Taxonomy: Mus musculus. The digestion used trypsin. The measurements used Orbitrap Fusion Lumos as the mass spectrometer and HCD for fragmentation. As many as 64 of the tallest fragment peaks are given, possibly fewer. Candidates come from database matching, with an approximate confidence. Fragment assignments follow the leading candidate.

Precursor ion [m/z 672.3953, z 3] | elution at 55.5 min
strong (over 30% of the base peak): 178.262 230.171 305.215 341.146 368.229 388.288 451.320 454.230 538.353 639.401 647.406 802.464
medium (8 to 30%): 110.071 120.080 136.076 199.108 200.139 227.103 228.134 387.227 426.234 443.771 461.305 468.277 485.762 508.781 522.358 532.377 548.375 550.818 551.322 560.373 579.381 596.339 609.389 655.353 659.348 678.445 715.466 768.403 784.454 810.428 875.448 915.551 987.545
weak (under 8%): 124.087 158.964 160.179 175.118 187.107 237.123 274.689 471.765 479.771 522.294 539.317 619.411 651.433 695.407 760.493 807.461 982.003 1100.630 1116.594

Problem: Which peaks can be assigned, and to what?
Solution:
451.320  y1
538.353  y2
639.401  y3
802.464  y4
915.551  y5
647.406  b3
987.545  b6
1100.630  b7
550.818  b7²⁺
784.454  y4-H2O
485.762  b6-NH3²⁺
187.107  a2
619.411  a3
199.108  int(PE-CO)
200.139  int(NL-CO)
227.103  int(PE)
228.134  int(NL)
341.146  int(PEN)
454.230  int(PENL)
532.377  int(VK[TMTpro])
136.076  imm(Y)
305.215  intact tag
551.322  b7²⁺ iso1

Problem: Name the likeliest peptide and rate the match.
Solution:
1. DVK[TMTpro]PENLLYTSK[TMTpro]: 0.99

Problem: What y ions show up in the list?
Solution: y1, y2, y3, y4 and y5.

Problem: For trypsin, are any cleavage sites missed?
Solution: No site was missed.

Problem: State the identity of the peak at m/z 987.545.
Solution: m/z: 987.545 | Ion: b6 | Description: the first 6 residues (DVKPEN), charge 1+

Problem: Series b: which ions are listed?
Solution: b3, b6 and b7.